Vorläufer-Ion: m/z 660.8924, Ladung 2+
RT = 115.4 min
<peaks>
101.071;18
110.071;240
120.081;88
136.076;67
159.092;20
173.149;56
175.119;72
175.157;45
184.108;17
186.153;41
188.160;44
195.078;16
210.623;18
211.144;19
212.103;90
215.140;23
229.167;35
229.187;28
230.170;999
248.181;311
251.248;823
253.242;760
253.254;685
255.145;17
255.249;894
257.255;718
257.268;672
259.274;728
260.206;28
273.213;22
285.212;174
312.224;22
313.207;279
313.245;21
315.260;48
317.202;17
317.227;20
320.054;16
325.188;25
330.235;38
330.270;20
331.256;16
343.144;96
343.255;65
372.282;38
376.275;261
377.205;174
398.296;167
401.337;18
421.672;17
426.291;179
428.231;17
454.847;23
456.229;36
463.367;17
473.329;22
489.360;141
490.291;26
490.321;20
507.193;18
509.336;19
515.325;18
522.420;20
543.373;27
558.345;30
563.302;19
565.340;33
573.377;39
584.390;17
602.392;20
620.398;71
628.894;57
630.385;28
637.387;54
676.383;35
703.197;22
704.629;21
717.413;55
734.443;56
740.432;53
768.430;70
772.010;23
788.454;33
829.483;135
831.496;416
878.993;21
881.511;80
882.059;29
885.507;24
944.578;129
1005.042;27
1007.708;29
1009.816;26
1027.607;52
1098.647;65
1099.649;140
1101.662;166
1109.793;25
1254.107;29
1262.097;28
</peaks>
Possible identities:
1. [+229.1629]-M[+15.9949]LPNMLK[+229.1629] (confidence 0.90)
Molecular formula: C53[13C]8H107N11[15N]2O14S2
Theoretical neutral mass: 1319.7711 Da
Mass error: -0.6 ppm
Intensity explained: 23%
Source protein: Protein FAM136A (MGAL_10B013785, A0A8B6EIP6)
Residues: 103-109
Species: Mytilus galloprovincialis
Measured neutral mass: 1319.770 Da
Order taken from the database: none
Peak labels: whole tag = 230.170, y1 = 376.275, b1 = 377.205, b2-CH4SO = 426.291, y2 = 489.360, b2 = 490.291, y3-H2O = 602.392, y3 = 620.398, prec-CH4SO++ = 628.894, b4-CH4SO = 637.387, y4-NH3 = 717.413, y4 = 734.443, b5-CH4SO = 768.430, y5 = 831.496, b6-CH4SO = 881.511, y6 = 944.578

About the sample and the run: The sample analysed here came from Mytilus galloprovincialis. Sample conditions: material: oocytes; multiplexed conditions: seawater control, DMSO 1.5 M, ethylene glycol 1.5 M, each cryoprotectant with flash freezing or monitored slow freezing; fraction: 8. The digesting enzyme was trypsin. The instrument was LTQ Orbitrap Elite.